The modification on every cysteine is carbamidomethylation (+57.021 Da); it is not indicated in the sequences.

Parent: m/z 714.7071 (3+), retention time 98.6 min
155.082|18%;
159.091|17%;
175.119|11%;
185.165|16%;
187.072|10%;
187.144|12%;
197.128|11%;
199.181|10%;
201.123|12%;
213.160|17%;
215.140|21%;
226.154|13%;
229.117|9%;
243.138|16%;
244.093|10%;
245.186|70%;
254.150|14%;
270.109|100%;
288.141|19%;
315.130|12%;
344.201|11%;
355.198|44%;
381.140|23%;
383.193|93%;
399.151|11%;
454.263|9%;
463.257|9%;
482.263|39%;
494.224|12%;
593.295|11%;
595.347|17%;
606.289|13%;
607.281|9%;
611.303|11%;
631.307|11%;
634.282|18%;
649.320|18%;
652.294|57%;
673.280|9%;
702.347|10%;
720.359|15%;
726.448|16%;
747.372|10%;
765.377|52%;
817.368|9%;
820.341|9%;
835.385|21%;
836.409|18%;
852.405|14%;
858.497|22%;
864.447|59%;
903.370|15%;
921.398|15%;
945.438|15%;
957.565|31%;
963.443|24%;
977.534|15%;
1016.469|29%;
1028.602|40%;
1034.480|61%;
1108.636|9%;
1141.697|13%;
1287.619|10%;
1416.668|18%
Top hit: ITFTGEADQAPGVEPGDIVLL
Estimated confidence: confident, 99%
PTMs: none
Monoisotopic mass: 2141.0892 Da
Mass error: +4.8 ppm
Share of listed intensity explained: 49%
Bond coverage: 10 of 20
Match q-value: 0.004
From protein: DnaJ homolog subfamily A member 2 (DNAJA2, O60884)
Location: 231-251
Taxon: Homo sapiens
Observed mass: 2141.099 Da
Cleavage: one end was not made by the enzyme
Labelled peaks: 187.144: a2; 197.128: b2-18; 215.140: b2; 245.186: y2; 254.150: internal-PGV; 270.109: internal-PGD; 315.130: internal-ADQ; 344.201: b3-18; 383.193: internal-PGVE; 399.151: internal-EPGD; 463.257: b4; 482.263: internal-PGDIV; 595.347: internal-PGDIVL; 631.307: b6-18; 649.320: b6; 702.347: b7-18; 720.359: b7; 726.448: y7; 817.368: b8-18; 835.385: b8; 945.438: b9-18; 963.443: b9; 1016.469: b10-18; 1034.480: b10; 1108.636: y11; 1287.619: b13; 1416.668: b14

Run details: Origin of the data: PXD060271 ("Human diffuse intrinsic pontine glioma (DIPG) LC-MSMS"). Sample source (organism): Homo sapiens. Experimental condition: material: cells; extract: anti-Flag immunoprecipitation. Digest: trypsin. Instrument = Q Exactive HF; fragmentation = HCD.